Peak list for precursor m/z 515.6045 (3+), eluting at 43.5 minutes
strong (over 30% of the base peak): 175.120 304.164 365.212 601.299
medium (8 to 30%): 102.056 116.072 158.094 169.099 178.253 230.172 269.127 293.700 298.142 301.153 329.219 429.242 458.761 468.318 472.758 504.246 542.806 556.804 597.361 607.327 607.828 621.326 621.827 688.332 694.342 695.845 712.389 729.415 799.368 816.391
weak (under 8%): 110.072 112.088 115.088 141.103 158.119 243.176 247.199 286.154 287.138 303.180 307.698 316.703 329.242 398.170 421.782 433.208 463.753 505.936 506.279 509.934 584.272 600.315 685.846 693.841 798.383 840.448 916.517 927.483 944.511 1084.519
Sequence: [+229.1629]-VREDQSPAEQ[+0.9840]R [0.99]
Elemental formula: C60[13C]4H106N19[15N]O24; Monoisotopic mass: 1543.7793 Da; Precursor error: +8.0 ppm; Backbone bonds with an ion: 10 of 10; Source protein: Hydroxypyruvate isomerase (Dhaf_1174, B8G117); Protein positions: 113-123; Observed mass: 1543.792 Da
Ions assigned:
mz,ion
102.056,immonium E
112.088,immonium R-17
141.103,internal PA-28
158.094,y(1)-17
169.099,internal PA
175.120,y(1)
230.172,intact tag
243.176,b(2)^2+
286.154,y(2)-18
287.138,y(2)-17
298.142,internal PAE
301.153,y(5)^2+
304.164,y(2)
307.698,b(3)^2+
329.242,b(1)
365.212,b(4)^2+
429.242,b(5)^2+
433.208,y(3)
463.753,b(6)-18^2+
468.318,b(2)-17
472.758,b(6)^2+
504.246,y(4)
509.934,prec-17^3+
556.804,b(8)^2+
584.272,y(5)-17
597.361,b(3)-17
601.299,y(5)
621.326,b(9)^2+
621.827,b(9)^2+ isotope
685.846,b(10)^2+
688.332,y(6)
712.389,b(4)-17
729.415,b(4)
798.383,y(7)-18
799.368,y(7)-17
816.391,y(7)
840.448,b(5)-17
916.517,a(6)
927.483,b(6)-17
944.511,b(6)

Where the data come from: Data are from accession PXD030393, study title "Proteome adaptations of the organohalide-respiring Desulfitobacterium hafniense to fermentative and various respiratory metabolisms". Sample species: Desulfitobacterium hafniense DCB-2. Conditions of this sample: strain: DCB-2; material: cells; extract: OFF-Gel peptide fraction; fraction: 02. The protease here was trypsin. Instrument: Orbitrap Fusion Lumos, HCD.